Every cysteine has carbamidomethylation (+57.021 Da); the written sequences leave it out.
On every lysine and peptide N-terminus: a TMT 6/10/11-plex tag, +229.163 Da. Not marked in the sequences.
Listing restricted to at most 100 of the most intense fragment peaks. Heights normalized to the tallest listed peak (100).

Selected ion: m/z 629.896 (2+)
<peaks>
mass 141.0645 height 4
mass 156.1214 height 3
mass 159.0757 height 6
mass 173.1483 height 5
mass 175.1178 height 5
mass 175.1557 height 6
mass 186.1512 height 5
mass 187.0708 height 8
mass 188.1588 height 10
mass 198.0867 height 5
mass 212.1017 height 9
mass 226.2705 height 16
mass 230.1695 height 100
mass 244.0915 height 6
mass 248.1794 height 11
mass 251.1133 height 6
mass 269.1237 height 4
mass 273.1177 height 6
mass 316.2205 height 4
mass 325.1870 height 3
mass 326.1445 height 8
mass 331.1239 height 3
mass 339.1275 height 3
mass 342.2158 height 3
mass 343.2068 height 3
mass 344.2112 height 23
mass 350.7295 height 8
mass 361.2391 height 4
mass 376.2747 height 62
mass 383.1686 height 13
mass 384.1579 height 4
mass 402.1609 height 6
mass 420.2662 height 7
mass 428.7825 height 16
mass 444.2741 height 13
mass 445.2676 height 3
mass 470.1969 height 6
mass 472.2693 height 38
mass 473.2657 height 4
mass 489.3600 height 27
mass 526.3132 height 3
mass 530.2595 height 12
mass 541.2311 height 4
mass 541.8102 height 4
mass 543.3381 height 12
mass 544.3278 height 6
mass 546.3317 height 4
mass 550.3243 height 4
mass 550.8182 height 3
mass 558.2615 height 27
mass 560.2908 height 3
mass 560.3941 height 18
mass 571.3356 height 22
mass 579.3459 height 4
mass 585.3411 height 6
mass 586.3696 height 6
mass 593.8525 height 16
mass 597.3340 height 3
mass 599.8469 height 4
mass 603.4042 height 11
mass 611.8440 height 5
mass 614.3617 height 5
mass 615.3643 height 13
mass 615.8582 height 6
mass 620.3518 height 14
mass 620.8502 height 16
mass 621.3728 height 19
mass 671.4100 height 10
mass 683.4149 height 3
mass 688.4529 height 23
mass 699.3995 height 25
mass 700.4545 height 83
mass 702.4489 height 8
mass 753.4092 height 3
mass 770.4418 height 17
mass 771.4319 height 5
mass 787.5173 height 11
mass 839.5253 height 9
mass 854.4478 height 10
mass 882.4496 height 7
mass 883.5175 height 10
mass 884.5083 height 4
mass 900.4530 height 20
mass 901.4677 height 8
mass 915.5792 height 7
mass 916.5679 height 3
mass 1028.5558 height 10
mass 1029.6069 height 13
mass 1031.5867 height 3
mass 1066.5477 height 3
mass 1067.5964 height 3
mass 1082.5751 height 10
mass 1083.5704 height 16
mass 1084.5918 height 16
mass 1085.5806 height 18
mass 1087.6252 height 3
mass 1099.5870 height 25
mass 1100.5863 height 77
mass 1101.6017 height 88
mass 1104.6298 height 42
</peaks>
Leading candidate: NQVQALK (firm)
Formula: C50[13C]8H101N13[15N]2O15 | Calculated mass: 1257.7811 Da | Intensity explained: 31% | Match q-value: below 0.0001 | Order taken from the database: none
Ions assigned:
m/z 230.1695: tag ion
m/z 316.2205: a1
m/z 344.2112: b1
m/z 376.2747: y1
m/z 444.2741: a2
m/z 472.2693: b2
m/z 489.3600: y2
m/z 543.3381: a3
m/z 560.3941: y3
m/z 571.3356: b3
m/z 688.4529: y4
m/z 699.3995: b4
m/z 753.4092: b5-NH3
m/z 770.4418: b5
m/z 787.5173: y5
m/z 883.5175: b6
m/z 915.5792: y6

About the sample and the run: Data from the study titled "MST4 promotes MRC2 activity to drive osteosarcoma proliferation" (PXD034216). The origin of the sample is Homo sapiens. Sample conditions: strain: SaOS-2; material: osteosarcoma cells; tmt mix: MST4 overexpression and empty vector control, three replicates each. Cleavage enzyme: trypsin. The peptide ions were fragmented by HCD; the mass spectrometer was Orbitrap Fusion.